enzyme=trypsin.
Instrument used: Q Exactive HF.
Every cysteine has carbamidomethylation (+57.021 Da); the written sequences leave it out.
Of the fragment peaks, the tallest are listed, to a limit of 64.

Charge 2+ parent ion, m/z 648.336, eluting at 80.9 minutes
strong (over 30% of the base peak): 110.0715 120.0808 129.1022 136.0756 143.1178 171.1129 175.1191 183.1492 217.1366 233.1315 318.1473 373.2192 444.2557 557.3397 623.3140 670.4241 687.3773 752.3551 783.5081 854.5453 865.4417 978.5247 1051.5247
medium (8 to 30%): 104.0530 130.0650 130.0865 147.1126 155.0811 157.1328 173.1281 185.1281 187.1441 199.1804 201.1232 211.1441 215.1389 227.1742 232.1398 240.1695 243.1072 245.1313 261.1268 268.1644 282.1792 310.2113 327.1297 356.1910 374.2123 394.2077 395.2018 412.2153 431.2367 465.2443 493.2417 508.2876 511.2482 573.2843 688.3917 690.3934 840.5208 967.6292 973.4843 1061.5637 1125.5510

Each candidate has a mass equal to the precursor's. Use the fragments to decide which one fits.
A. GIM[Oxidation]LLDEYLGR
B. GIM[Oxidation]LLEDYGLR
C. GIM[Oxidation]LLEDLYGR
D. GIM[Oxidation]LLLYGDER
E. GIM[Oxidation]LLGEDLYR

Option: C; peptide: GIM[Oxidation]LLEDLYGR.

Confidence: 99%
Ions assigned: y7 865.4417, y6 752.3551, b3 318.1473, y8 978.5247, a2 143.1178, Imm-Y 136.0756, b2 171.1129, y1 175.1191, y5 623.3140, y4 508.2876, y3 395.2018, Imm-M 104.0530, b4 431.2367, internal-IM[Oxidation]L 374.2123, y2 232.1398, y9-CH4SO 1061.5637, y9 1125.5510
Likely interfering peptide: GDGPIALILAPTR (2+, m/z 647.38): b4 327.1297, y3 373.2192, y4 444.2557, b6 511.2482, y5 557.3397, y6 670.4241, y7 783.5081, y8 854.5453, y9 967.6292